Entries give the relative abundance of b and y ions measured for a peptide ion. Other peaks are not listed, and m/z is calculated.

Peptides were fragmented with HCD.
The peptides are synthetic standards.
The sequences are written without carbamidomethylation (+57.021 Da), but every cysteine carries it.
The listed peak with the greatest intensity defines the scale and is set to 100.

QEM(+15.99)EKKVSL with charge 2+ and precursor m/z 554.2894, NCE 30
```
132.102 <15.0> <y1>
219.134 <100.0> <y2>
258.108 <19.0> <b2>
318.202 <11.0> <y3>
405.144 <2.0> <b3>
425.739 <19.0> <y7(2+)>
445.226 <18.0> <b7(2+)>
446.297 <22.0> <y4>
488.742 <45.0> <b8(2+)>
490.260 <14.0> <y8(2+)>
534.186 <5.0> <b4>
574.392 <23.0> <y5>
662.281 <6.0> <b5>
703.435 <15.0> <y6>
790.376 <13.0> <b6>
850.470 <27.0> <y7>
889.445 <21.0> <b7>
979.513 <7.0> <y8>
```

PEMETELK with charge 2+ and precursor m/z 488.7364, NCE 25
```
147.113 <16.0> <y1>
227.103 <55.0> <b2>
260.197 <36.0> <y2>
358.143 <7.0> <b3>
389.239 <2.0> <y3>
487.186 <11.0> <b4>
490.287 <14.0> <y4>
619.330 <15.0> <y5>
717.276 <20.0> <b6>
750.370 <100.0> <y6>
830.360 <5.0> <b7>
879.413 <61.0> <y7>
```

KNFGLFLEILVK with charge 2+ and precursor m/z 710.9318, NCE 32
```
147.113 <88.4> <y1>
243.145 <34.9> <b2>
246.181 <88.4> <y2>
359.265 <48.8> <y3>
390.214 <37.2> <b3>
410.739 <4.7> <b7(2+)>
447.235 <9.3> <b4>
472.349 <48.8> <y4>
475.261 <27.9> <b8(2+)>
531.803 <11.6> <b9(2+)>
560.319 <39.6> <b5>
601.392 <30.2> <y5>
707.388 <37.2> <b6>
714.476 <32.6> <y6>
820.472 <37.2> <b7>
861.544 <65.1> <y7>
949.514 <100.0> <b8>
974.628 <18.6> <y8>
1031.650 <76.8> <y9>
1062.598 <86.1> <b9>
1175.682 <58.1> <b10>
1178.718 <86.1> <y10>
1274.751 <14.0> <b11>
1292.761 <79.1> <y11>
```

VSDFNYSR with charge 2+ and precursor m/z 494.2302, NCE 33
```
175.119 <13.0> <y1>
187.108 <15.0> <b2>
262.151 <7.0> <y2>
302.135 <5.0> <b3>
425.214 <13.0> <y3>
539.257 <28.0> <y4>
686.326 <53.0> <y5>
801.353 <64.0> <y6>
888.385 <100.0> <y7>
```

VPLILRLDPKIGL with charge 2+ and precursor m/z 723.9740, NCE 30
```
132.102 <7.0> <y1>
189.123 <7.0> <y2>
197.128 <11.0> <b2>
302.207 <8.0> <y3>
310.213 <8.0> <b3>
423.297 <4.0> <b4>
430.302 <3.0> <y4>
460.800 <2.0> <b8(2+)>
509.326 <4.0> <b9(2+)>
527.355 <85.0> <y5>
573.374 <30.0> <b10(2+)>
625.913 <1.0> <y11(2+)>
629.916 <39.0> <b11(2+)>
658.427 <11.0> <b12(2+)>
674.440 <18.0> <y12(2+)>
692.482 <3.0> <b6>
805.566 <2.0> <b7>
911.567 <2.0> <y8>
920.593 <100.0> <b8>
1017.646 <2.0> <b9>
1024.651 <4.0> <y9>
1137.735 <3.0> <y10>
1145.740 <11.0> <b10>
1250.819 <4.0> <y11>
```